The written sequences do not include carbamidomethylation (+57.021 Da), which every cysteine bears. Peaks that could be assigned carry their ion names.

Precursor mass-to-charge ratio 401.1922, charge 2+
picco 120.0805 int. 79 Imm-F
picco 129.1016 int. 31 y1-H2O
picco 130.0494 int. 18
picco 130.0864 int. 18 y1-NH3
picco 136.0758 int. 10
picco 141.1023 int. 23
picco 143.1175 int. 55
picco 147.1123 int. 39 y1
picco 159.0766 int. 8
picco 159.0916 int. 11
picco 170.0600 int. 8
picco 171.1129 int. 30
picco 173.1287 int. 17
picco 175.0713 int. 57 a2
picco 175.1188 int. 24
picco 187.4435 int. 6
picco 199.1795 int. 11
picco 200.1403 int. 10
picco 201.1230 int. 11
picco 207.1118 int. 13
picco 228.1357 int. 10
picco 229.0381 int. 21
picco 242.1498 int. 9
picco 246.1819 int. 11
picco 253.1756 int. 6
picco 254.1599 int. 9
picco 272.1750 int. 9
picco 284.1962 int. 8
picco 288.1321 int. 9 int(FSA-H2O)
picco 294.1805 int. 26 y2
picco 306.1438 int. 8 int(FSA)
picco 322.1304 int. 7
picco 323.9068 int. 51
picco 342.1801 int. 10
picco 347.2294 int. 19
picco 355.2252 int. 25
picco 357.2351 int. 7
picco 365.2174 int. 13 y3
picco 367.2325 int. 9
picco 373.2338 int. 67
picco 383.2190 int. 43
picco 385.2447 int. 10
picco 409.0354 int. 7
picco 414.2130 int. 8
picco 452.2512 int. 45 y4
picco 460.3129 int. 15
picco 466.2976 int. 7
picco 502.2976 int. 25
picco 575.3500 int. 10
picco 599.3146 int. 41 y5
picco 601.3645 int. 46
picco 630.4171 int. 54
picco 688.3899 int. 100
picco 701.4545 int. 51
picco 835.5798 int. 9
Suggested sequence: DSFSAFK
Assignment confidence: very high
Molecular formula: C37H52N8O12
Calculated monoisotopic mass: 800.3705 Da
Error: -0.8 ppm
Bonds covered: 5 of 6
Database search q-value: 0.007
Source protein: Autophagy-related protein 2 homolog B (ATG2B, Q96BY7)
Protein positions: 1001-1007
Observed mass: 800.370 Da
Order not fixed by the main ion series: D1-S2
Further peaks fit a co-eluting peptide: VAGILTVK, charge 2, m/z 400.77; its peaks: b2 171.1129, b3 228.1357, y2 246.1819, y3 347.2294, y4 460.3129, y6 630.4171, y7 701.4545

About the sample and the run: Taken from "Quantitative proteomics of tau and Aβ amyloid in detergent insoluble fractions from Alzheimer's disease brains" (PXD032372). The biological material was derived from Homo sapiens. Protein cleavage by trypsin. Data were collected with HCD fragmentation on Orbitrap Eclipse.